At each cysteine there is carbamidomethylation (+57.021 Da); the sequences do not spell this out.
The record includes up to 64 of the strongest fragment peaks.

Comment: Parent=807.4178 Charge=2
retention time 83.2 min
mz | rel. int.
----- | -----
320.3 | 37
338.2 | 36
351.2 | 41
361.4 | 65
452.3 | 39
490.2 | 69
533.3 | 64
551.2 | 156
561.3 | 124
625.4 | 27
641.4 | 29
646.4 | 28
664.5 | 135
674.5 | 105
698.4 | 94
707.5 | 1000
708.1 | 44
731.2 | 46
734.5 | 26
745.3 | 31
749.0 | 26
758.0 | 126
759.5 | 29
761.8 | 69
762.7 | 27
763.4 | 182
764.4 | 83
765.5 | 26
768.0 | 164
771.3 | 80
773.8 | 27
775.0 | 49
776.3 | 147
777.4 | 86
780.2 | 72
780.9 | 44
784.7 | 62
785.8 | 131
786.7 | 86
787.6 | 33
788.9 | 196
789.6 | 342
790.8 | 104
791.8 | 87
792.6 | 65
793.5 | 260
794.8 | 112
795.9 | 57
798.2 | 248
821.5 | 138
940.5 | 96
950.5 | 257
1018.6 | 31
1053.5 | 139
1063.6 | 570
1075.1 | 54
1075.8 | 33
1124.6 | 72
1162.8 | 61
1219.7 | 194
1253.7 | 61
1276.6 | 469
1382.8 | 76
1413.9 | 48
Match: VTHGGVLEFIAEEGR
Assignment confidence: 0.99
Chemical formula: C71H112N20O23
Calculated monoisotopic mass: 1612.8209 Da
Error: +0.1 ppm
Intensity explained: 60%
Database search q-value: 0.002
Taxon: Saccharomyces cerevisiae
What each peak is:
320.3,b3-H2O
338.2,b3
361.4,y3
452.3,b5
490.2,y4
533.3,b6-H2O
551.2,b6
561.3,y5
646.4,b7-H2O
664.5,b7
674.5,y6
698.4,y13-H2O++
707.5,y13++
758.0,y14++
793.5,b8
821.5,y7
940.5,b9
950.5,y8
1053.5,b10
1063.6,y9
1124.6,b11
1162.8,y10
1219.7,y11
1253.7,b12
1276.6,y12
1382.8,b13
1413.9,y13

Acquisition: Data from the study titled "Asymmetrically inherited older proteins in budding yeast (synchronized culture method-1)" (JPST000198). Taxon: Saccharomyces cerevisiae. Recorded for this sample: material: daughter cells; treatment: alpha-factor synchronization; time: one cell cycle after G1 release; fraction: fraction 6. The protease used was trypsin. Note that the instrument was LTQ Orbitrap. Fragment tolerance: 0.5 m/z.